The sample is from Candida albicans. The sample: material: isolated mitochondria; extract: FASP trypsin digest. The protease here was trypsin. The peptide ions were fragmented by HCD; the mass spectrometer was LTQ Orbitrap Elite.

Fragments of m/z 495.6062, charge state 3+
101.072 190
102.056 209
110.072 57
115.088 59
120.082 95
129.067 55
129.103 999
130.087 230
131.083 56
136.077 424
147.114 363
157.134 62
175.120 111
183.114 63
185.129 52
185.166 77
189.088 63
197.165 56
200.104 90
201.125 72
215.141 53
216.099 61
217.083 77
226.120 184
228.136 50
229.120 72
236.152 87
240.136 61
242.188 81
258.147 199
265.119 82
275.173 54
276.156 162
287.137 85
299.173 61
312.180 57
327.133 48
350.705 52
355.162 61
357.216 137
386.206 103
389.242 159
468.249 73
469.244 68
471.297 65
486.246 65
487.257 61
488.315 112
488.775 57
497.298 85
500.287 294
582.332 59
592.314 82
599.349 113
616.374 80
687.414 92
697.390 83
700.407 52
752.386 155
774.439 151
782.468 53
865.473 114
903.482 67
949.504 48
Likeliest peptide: LKDPQESAQVIEK (prob. 99%)
Modified residues: none; Calculated monoisotopic mass: 1483.7882 Da; Mass error: +5.7 ppm; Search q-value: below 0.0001; Protein match: Altered inheritance of mitochondria protein 18, mitochondrial (CAALFM_C307940WA, A0A1D8PKW5); Residues: 96-108; Species: Candida albicans
Identified fragments: 147.11 y1 | 276.16 y2 | 389.24 y3 | 488.32 y4 | 616.37 y5 | 687.41 y6 | 774.44 y7 | 903.48 y8 | 242.19 b2 | 357.22 b3 | 582.33 b5 | 129.10 y1-18 | 130.09 y1-17 | 258.15 y2-18 | 599.35 y5-17 | 287.14 internal SAQ | 299.17 internal AQV | 355.16 internal PQE | 386.21 internal SAQV | 469.24 internal KDPQ | 101.07 imm Q | 102.06 imm E